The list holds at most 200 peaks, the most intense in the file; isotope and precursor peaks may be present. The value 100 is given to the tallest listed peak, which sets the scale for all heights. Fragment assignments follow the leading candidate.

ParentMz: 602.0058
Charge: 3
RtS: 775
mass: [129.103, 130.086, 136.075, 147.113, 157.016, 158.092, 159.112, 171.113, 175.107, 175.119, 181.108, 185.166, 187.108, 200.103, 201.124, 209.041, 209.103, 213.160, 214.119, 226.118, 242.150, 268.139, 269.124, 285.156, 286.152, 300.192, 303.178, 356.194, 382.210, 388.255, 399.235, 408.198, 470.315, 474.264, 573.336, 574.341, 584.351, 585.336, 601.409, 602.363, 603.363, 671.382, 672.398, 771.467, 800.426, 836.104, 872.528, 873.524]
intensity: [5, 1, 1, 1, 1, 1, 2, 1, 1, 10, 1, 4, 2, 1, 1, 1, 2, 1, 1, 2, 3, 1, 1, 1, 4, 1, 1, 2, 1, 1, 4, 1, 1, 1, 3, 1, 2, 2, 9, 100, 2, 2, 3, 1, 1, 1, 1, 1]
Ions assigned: y1 (175.119), y4 (474.264), y5 (573.336), y6 (672.398), y7 (771.467), y8 (872.528), b2 (213.160), b3 (300.192), y1-NH3 (158.092), y2-H2O (286.152), a2 (185.166), y5 M+1 (574.341), y8 M+1 (873.524)
Match: VLSNKM[Oxidation]DKTVVVAVER (confidence 0.99)
Formula: C77H138N22O25S
Calculated monoisotopic mass: 1802.9924 Da
Explained intensity: 17%
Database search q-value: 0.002
From protein: Small ribosomal subunit protein uS17 (rpsQ, A0A0K2G9L5)
Location: 14-29
Protein's organism: Nitrospira moscoviensis
Order not shown by the fragments: V1-L2, N4-K8, A13-E15

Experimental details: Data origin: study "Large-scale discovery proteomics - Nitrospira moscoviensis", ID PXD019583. The sample was taken from Nitrospira moscoviensis. Sample conditions: strain: M-1; genome: NZ_CP011801.1; material: cells; medium: NOB mineral salts medium with nitrite; setting: membrane bioreactor, steady state; extract: membrane protein fraction (DDM solubilised). Protease for the digest: trypsin. MS/MS acquired on Q Exactive.